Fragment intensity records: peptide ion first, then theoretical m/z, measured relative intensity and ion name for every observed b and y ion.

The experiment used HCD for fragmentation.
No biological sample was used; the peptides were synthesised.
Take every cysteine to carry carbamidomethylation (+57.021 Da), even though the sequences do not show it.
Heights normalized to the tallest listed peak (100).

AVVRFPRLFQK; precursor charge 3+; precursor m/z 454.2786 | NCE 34
> ion at 147.113, 35 <y1>
> ion at 171.113, 25 <b2>
> ion at 270.181, 4 <b3>
> ion at 275.171, 3 <y2>
> ion at 413.756, 69 <b7++>
> ion at 422.240, 3 <y3>
> ion at 426.282, 10 <b4>
> ion at 468.277, 3 <y7++>
> ion at 470.298, 30 <b8++>
> ion at 535.324, 6 <y4>
> ion at 543.832, 85 <b9++>
> ion at 573.351, 8 <b5>
> ion at 595.861, 31 <y9++>
> ion at 607.861, 100 <b10++>
> ion at 645.396, 14 <y10++>
> ion at 788.478, 6 <y6>
> ion at 935.546, 6 <y7>

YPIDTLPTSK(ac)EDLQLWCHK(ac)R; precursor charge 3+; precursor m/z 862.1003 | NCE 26
> ion at 175.119, 3 <y1>
> ion at 261.123, 10 <b2>
> ion at 345.224, 3 <y2>
> ion at 374.207, 3 <b3>
> ion at 414.700, 3 <y5++>
> ion at 471.242, 2 <y6++>
> ion at 482.283, 5 <y3>
> ion at 489.234, 6 <b4>
> ion at 590.282, 4 <b5>
> ion at 591.814, 3 <y8++>
> ion at 642.314, 9 <y4>
> ion at 703.366, 8 <b6>
> ion at 798.901, 2 <y11++>
> ion at 828.393, 13 <y5>
> ion at 842.417, 5 <y12++>
> ion at 892.941, 3 <y13++>
> ion at 941.477, 100 <y6>
> ion at 998.009, 13 <y15++>
> ion at 1048.533, 13 <y16++>
> ion at 1069.536, 6 <y7>
> ion at 1106.047, 30 <y17++>
> ion at 1162.589, 19 <y18++>
> ion at 1182.620, 3 <y8>
> ion at 1211.115, 3 <y19++>
> ion at 1297.647, 4 <y9>
> ion at 1402.674, 4 <b12>
> ion at 1426.690, 3 <y10>

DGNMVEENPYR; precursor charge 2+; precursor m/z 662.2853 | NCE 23
> ion at 173.056, 2 <b2>
> ion at 175.119, 6 <y1>
> ion at 287.099, 42 <b3>
> ion at 338.182, 2 <y2>
> ion at 418.139, 25 <b4>
> ion at 435.235, 24 <y3>
> ion at 517.208, 18 <b5>
> ion at 519.240, 1 <y8++>
> ion at 549.278, 19 <y4>
> ion at 576.261, 2 <y9++>
> ion at 646.250, 5 <b6>
> ion at 678.321, 26 <y5>
> ion at 807.363, 100 <y6>
> ion at 889.336, 2 <b8>
> ion at 906.432, 65 <y7>
> ion at 1037.472, 17 <y8>

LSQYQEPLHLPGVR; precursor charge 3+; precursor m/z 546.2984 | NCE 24
> ion at 175.119, 2 <y1>
> ion at 201.123, 22 <b2>
> ion at 329.182, 6 <b3>
> ion at 339.706, 5 <y6++>
> ion at 428.262, 19 <y4>
> ion at 444.774, 23 <y8++>
> ion at 492.245, 3 <b4>
> ion at 509.296, 12 <y9++>
> ion at 541.346, 9 <y5>
> ion at 548.775, 2 <b9++>
> ion at 573.325, 23 <y10++>
> ion at 605.317, 1 <b10++>
> ion at 620.304, 1 <b5>
> ion at 654.857, 100 <y11++>
> ion at 678.405, 5 <y6>
> ion at 718.886, 65 <y12++>
> ion at 749.346, 2 <b6>
> ion at 762.402, 93 <y13++>
> ion at 888.541, 10 <y8>
> ion at 1017.584, 3 <y9>
> ion at 1096.542, 2 <b9>
> ion at 1145.643, 1 <y10>

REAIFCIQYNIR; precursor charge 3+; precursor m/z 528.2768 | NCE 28
> ion at 175.119, 9 <y1>
> ion at 283.158, 2 <y4++>
> ion at 288.203, 7 <y2>
> ion at 309.174, 13 <b5++>
> ion at 357.188, 8 <b3>
> ion at 389.189, 10 <b6++>
> ion at 402.246, 20 <y3>
> ion at 403.730, 6 <y6++>
> ion at 470.272, 57 <b4>
> ion at 565.309, 78 <y4>
> ion at 617.341, 65 <b5>
> ion at 693.368, 100 <y5>
> ion at 777.371, 66 <b6>
> ion at 806.452, 35 <y6>
> ion at 890.455, 14 <b7>
> ion at 966.483, 10 <y7>
> ion at 1018.514, 7 <b8>

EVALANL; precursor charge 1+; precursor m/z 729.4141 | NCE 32
> ion at 229.118, 33 <b2>
> ion at 246.145, 19 <y2>
> ion at 300.155, 100 <b3>
> ion at 317.182, 8 <y3>
> ion at 413.239, 23 <b4>
> ion at 430.266, 5 <y4>
> ion at 484.277, 13 <b5>
> ion at 501.303, 2 <y5>
> ion at 598.320, 2 <b6>

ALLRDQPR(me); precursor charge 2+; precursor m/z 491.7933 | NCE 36
> ion at 185.128, 57 <b2>
> ion at 189.135, 63 <y1>
> ion at 286.187, 32 <y2>
> ion at 298.213, 4 <b3>
> ion at 343.191, 5 <y5++>
> ion at 399.733, 14 <y6++>
> ion at 414.246, 100 <y3>
> ion at 454.314, 13 <b4>
> ion at 456.275, 2 <y7++>
> ion at 529.273, 50 <y4>
> ion at 569.341, 95 <b5>
> ion at 697.399, 60 <b6>
> ion at 794.452, 5 <b7>